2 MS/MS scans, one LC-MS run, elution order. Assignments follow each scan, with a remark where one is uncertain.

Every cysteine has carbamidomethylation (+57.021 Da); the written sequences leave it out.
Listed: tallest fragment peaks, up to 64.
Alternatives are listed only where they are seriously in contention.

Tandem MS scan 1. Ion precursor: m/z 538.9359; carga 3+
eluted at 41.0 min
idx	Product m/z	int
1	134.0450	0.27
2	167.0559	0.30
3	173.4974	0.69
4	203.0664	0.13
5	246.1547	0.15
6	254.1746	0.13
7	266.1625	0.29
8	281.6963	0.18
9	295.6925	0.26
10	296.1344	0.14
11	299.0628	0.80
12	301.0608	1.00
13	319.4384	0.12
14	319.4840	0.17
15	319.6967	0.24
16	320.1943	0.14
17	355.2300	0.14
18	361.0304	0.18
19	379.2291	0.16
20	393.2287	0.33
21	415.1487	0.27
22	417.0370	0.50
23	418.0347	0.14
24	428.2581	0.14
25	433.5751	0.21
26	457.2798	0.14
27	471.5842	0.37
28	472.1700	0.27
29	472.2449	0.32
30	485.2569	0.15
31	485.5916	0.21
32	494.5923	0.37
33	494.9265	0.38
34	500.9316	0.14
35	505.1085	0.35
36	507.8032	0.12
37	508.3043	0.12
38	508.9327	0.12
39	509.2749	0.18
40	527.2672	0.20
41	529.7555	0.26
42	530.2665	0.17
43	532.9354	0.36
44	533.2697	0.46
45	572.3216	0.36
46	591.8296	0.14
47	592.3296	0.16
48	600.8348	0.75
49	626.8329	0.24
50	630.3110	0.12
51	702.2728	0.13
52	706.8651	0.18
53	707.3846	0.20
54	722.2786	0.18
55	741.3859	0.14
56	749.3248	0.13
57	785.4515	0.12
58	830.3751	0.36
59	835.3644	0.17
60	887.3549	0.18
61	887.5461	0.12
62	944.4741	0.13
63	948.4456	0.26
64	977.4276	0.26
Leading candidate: unassigned

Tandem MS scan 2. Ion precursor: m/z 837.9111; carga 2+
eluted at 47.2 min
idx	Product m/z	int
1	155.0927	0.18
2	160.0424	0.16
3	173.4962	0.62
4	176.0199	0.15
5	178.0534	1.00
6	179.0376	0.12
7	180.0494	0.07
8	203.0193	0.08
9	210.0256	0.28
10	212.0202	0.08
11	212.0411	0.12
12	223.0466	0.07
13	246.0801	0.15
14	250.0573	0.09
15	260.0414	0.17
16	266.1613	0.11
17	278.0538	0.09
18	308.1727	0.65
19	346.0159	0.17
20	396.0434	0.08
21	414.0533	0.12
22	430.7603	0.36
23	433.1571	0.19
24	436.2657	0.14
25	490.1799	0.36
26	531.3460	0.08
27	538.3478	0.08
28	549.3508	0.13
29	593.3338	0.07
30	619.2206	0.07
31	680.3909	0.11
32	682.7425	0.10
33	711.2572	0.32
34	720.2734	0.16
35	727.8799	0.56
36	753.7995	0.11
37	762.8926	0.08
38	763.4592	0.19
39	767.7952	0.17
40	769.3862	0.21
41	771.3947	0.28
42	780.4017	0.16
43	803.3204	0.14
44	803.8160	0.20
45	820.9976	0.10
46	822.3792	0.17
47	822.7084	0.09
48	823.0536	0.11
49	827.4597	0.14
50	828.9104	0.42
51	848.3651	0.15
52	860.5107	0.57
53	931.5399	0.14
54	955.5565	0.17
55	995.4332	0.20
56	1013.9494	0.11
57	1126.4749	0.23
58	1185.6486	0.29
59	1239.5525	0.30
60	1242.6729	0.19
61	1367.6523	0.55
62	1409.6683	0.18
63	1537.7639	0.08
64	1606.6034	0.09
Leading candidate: HK(+42.01)KLMFKTEGPDSD 0.95
Fragment ions: 308.1727 = b2, 433.1571 = y4, 436.2657 = b3, 490.1799 = y5, 531.3460 = b4-18, 549.3508 = b4, 593.3338 = b9(2+), 619.2206 = y6, 680.3909 = b5, 720.2734 = y7, 727.8799 = b12(2+), 762.8926 = b13-17(2+), 769.3862 = y13(2+), 771.3947 = b13(2+), 827.4597 = b6, 828.9104 = prec-18(2+), 848.3651 = y8, 955.5565 = b7, 995.4332 = y9, 1126.4749 = y10, 1185.6486 = b9, 1239.5525 = y11, 1242.6729 = b10, 1367.6523 = y12, 1537.7639 = y13

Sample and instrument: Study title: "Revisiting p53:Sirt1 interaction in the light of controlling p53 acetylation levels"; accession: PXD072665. The material is from Homo sapiens. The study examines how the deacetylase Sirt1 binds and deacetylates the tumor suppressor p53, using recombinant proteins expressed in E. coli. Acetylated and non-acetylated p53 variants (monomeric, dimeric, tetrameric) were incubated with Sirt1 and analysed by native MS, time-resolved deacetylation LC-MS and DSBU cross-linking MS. Sample conditions: material: recombinant acetylated p53 with Sirt1; genotype: p53 wild type (tetrameric), acetylated by p300; treatment: Sirt1 deacetylation with NAD+; time: 0 min after Sirt1 addition; extract: ArgC digest. How were the ions fragmented? By HCD.